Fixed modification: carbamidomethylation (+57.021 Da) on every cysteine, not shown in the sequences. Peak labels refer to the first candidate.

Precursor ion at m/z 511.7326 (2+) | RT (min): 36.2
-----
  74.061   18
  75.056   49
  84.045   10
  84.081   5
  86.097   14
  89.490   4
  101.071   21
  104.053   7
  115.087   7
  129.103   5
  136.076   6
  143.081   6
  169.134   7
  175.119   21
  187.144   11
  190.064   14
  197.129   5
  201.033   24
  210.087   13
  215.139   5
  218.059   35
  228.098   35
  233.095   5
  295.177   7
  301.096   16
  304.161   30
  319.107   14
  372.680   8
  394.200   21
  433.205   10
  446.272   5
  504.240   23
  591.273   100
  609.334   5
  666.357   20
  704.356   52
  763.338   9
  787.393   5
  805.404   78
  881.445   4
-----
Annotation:
175.119	y1+ +R
304.161	y2+ +E
433.205	y3+ +E
504.240	y4+ +A
591.273	y5+ +S
704.356	y6+ +L
805.404	y7+ +T
218.059	b2+ +GC
319.107	b3+ +T
787.393	y7-H2O+
394.200	y7-H2O++
301.096	b3-H2O+
190.064	a2+
187.144	int. TL-CO
197.129	int. TL-H2O
215.139	int. TL
74.061	imm T
84.045	imm E-H2O
86.097	imm L/I
Best hit: GCTLSAEER (confidence 99%)
Bonds covered: 7 of 8
Protein match: Guanine nucleotide-binding protein G(o) subunit alpha (Gnao1, P18872)
Protein's organism: Mus musculus
Precursor neutral mass: 1021.451 Da

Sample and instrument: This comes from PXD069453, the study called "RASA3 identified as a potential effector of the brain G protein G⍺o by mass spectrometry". The biological source of the sample is Mus musculus. Experimental condition: material: whole brain lysate immunoprecipitate; treatment: anti-Gαo IP, GTPγS; dose: 100 µM nucleotide; extract: gel plug in-gel tryptic digest. The digestion used trypsin. How were the spectra acquired? On Q Exactive Plus, using HCD.